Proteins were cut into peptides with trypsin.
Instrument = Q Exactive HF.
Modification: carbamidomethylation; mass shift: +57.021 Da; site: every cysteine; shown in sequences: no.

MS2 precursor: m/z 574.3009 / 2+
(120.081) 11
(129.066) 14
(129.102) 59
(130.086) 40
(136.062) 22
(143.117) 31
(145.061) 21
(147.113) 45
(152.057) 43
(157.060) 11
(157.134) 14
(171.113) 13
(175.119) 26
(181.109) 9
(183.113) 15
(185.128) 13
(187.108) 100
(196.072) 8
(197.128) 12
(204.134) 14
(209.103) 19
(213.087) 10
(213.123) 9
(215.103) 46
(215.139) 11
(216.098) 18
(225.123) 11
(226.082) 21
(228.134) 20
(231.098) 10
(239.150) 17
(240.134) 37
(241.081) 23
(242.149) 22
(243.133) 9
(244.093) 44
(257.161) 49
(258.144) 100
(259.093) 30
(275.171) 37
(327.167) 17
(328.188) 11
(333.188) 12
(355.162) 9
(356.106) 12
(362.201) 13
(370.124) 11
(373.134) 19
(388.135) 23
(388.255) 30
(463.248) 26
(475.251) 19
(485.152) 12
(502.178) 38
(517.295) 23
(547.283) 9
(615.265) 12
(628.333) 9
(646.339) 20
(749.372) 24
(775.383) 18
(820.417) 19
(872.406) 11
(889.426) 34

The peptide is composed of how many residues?
The peptide is 12 residues long.

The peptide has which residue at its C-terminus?
Lysine (K)

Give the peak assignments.
a2+: 187.108
y1-H2O+: 129.102
b2+: 215.103
y1+: 147.113
y1-NH3+: 130.086
y5+: 463.248
y9+: 820.417
internal-GTG: 216.098
y2+: 204.134
y4+: 362.201
b3+: 328.188

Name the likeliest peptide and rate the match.
DVLASAQTGTGK (confidence 0.99)

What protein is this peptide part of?
ATP-dependent RNA helicase RhlE (rhlE, B4ESW0, Proteus mirabilis), residues 41 to 52.

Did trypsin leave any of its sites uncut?
No site was missed.